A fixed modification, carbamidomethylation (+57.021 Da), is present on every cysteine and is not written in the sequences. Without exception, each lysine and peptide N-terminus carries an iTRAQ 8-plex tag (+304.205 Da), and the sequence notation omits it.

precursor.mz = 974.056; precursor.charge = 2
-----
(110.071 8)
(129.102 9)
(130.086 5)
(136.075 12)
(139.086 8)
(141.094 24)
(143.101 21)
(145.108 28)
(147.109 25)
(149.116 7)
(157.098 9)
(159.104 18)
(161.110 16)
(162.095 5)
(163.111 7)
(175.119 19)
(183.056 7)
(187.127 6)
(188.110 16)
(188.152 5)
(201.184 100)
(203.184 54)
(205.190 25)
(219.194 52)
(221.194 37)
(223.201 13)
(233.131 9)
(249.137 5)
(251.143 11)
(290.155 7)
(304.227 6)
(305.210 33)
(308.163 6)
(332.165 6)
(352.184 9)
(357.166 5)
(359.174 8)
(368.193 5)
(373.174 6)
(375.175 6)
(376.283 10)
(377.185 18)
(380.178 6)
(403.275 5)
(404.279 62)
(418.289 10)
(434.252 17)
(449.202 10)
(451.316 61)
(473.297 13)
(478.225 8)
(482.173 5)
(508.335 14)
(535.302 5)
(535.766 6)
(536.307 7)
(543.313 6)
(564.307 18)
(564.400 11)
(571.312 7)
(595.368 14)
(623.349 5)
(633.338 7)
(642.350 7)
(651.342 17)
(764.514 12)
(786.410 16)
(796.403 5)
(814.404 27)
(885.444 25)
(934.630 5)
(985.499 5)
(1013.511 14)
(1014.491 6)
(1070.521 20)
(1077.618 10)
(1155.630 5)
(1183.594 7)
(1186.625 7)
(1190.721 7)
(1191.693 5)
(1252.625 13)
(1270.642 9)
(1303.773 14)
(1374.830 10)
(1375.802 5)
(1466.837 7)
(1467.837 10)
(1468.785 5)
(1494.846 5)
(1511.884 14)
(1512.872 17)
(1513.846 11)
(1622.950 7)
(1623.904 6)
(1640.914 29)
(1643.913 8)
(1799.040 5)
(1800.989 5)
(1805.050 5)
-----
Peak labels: 451.32 is y1; 564.40 is y2; 764.51 is y4; 934.63 is y6; 404.28 is b1; 564.31 is b2; 651.34 is b3; 814.40 is b4; 885.44 is b5; 1013.51 is b6; 1070.52 is b7; 1183.59 is b8; 1270.64 is b9; 633.34 is b3-H2O; 796.40 is b4-H2O; 1252.63 is b9-H2O; 376.28 is a1; 623.35 is a3; 786.41 is a4; 985.50 is a6; 136.08 is imm Y; 305.21 is whole tag
ID: VCSYAQGLSLIK
Reliability: high
Mods: only the fixed ones
Theoretical neutral mass: 1946.1120 Da
Share of listed intensity explained: 29%
Protein match: phosphogluconate dehydrogenase (NADP(+)-dependent, decarboxylating) (PTTT1_LOCUS6543, A0A8J9RZK2)
Species: Phaeodactylum tricornutum

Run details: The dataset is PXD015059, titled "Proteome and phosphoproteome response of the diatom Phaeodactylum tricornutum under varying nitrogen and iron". Sample: Phaeodactylum tricornutum. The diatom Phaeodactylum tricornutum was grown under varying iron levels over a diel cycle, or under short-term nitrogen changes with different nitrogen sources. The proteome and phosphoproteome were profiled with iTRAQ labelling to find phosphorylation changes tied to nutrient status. Conditions of this sample: material: cells. Protein cleavage by trypsin. Analysis was carried out on LTQ Orbitrap Velos.